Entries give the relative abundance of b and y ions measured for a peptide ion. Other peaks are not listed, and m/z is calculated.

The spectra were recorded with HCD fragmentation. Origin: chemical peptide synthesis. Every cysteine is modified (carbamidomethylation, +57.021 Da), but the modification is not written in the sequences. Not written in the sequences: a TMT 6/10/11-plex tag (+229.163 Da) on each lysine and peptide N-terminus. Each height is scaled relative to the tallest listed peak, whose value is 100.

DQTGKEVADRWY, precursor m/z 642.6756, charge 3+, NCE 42
559.316=100 = b6++
524.262=95 = y3+
701.883=87 = b9++
345.197=67 = b1+
494.795=30 = b5++
473.256=28 = b2+
608.851=28 = b7++
648.351=28 = y8++
809.394=25 = y6+
644.369=21 = b8++
574.303=16 = b3+
631.325=16 = b4+
791.415=16 = y11++
938.437=14 = y7+
182.081=9 = y1+
676.862=9 = y9++
727.385=9 = y10++
368.160=8 = y2+
639.289=8 = y4+
1453.764=4 = y10+
779.933=3 = b10++

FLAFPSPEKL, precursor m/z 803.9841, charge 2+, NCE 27
708.428=100 = b4+
899.540=99 = y6+
561.360=49 = b3+
738.437=34 = b9++
490.323=30 = b2+
1046.608=27 = y7+
377.239=26 = b1+
1117.646=19 = y8+
715.455=14 = y4+
1230.729=12 = y9+
489.360=10 = y2+
892.513=8 = b6+
1118.608=6 = b8+
450.274=3 = y6++
523.808=2 = y7++
615.868=1 = y9++

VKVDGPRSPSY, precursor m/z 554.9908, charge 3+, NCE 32
450.800=100 = b4++
763.373=77 = y7+
667.867=9 = y10++
479.310=8 = b5++
182.081=5 = y1+
366.166=5 = y3+
343.752=4 = b2++
393.286=4 = b3++
878.400=4 = y8+
329.239=3 = b1+
977.469=3 = y9+
269.113=2 = y2+
453.198=2 = y4+
605.887=2 = b7++
649.403=2 = b8++
706.352=2 = y6+
741.446=2 = b10++
900.592=2 = b4+
527.837=1 = b6++

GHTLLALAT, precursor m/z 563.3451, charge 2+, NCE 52
424.251=100 = b2+
525.298=80 = b3+
638.382=34 = b4+
287.192=19 = b1+
120.066=11 = y1+
319.695=11 = b4++
751.466=7 = b5+
191.103=3 = y2+
376.237=2 = b5++